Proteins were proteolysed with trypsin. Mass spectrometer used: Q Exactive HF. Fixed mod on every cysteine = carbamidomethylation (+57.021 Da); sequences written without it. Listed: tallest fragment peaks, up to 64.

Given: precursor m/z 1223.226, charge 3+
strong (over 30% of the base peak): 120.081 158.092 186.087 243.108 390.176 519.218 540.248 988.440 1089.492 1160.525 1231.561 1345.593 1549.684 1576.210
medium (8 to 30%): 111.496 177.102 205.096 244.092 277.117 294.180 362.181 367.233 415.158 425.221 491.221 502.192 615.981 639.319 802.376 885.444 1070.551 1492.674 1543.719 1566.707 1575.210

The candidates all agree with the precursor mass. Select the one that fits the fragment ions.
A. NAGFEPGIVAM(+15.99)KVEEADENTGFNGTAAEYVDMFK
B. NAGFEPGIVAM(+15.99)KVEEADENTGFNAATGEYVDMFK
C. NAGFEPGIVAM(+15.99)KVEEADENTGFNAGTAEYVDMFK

B, namely NAGFEPGIVAM(+15.99)KVEEADENTGFNAATGEYVDMFK. Series b and y, matched ions: 15 for A, 18 for B and 16 for C.

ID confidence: 99%
Peak identities:
  294.180 y2
  425.221 y3
  540.248 y4
  639.319 y5
  802.376 y6
  988.440 y8
  1089.492 y9
  1160.525 y10
  1231.561 y11
  1345.593 y12
  1492.674 y13
  1549.684 y14
  1575.210 y29^2
  186.087 b2
  243.108 b3
  390.176 b4
  519.218 b5
  885.444 b9
  1566.707 y29-NH3^2
  502.192 b5-NH3
  158.092 a2
  362.181 a4
  491.221 a5
  177.102 int(GF-CO)
  205.096 int(GF)
  244.092 int(EN)
  277.117 int(FE)
  367.233 int(PGIV)
  120.081 imm. F